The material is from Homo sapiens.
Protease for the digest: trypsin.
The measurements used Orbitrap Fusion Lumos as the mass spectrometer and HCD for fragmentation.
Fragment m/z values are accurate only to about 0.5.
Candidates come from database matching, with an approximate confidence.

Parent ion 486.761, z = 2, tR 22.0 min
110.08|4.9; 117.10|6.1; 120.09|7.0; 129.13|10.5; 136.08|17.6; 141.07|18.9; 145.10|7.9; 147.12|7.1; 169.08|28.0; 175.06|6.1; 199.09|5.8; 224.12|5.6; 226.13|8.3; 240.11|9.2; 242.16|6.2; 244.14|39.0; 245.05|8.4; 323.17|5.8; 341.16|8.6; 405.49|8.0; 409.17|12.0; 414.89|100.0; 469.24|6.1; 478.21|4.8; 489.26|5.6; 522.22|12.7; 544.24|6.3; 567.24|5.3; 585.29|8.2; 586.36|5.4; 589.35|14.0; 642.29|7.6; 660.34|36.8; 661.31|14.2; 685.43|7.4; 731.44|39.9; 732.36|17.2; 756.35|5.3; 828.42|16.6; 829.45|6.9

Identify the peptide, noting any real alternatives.
GSPAATPFPK
Probability: 99%

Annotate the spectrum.
414.89  y8++
731.44  y7+
244.14  y2+
660.34  y6+
732.36  y7+ iso1
828.42  y8+
661.31  y6+ iso1
589.35  y5+
129.13  y1-H2O+
226.13  y2-H2O+
145.10  b2+
642.29  y6-H2O+
147.12  y1+
120.09  imm(F)
829.45  y8+ iso1
242.16  b3+
117.10  a2+
224.12  b3-H2O+

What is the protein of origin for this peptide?
Nascent polypeptide-associated complex subunit alpha, muscle-specific form (NACA, E9PAV3), residues 1021 to 1030.

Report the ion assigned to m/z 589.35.
The annotation at m/z 589.35 is y5+, which stands for the last 5 residues (TPFPK), charge 1+.

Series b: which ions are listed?
b2 and b3.